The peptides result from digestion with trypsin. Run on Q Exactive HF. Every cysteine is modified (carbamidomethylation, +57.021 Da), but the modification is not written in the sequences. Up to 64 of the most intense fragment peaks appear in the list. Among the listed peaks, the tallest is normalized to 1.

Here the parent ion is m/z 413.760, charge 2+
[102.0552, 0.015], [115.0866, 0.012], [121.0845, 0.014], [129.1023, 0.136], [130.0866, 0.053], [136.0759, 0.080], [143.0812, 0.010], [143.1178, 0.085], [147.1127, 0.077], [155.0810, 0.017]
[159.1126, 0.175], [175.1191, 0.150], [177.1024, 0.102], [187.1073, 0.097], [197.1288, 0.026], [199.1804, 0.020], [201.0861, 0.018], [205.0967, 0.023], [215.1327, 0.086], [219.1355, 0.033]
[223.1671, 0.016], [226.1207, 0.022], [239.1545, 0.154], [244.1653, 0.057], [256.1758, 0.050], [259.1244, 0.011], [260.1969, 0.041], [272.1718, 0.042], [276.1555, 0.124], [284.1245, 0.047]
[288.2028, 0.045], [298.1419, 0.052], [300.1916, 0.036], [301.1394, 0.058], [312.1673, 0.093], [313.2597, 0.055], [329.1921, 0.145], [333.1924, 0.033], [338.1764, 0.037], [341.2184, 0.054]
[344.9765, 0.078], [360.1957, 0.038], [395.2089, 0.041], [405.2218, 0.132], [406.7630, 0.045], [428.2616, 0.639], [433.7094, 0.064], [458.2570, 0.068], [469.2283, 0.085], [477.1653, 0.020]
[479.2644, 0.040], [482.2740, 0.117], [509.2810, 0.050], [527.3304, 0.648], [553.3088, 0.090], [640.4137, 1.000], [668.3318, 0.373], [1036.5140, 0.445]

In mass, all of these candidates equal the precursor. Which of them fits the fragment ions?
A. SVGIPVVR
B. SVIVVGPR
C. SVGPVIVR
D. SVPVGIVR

B
Matched ions (b and y): 3 for A, 8 for B, 3 for C and 3 for D.

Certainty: high
Identified fragments: 155.08 = GP internal; 159.11 = a2; 175.12 = y1; 187.11 = b2; 272.17 = y2; 300.19 = b3; 312.17 = y3-17; 329.19 = y3; 428.26 = y4; 527.33 = y5; 640.41 = y6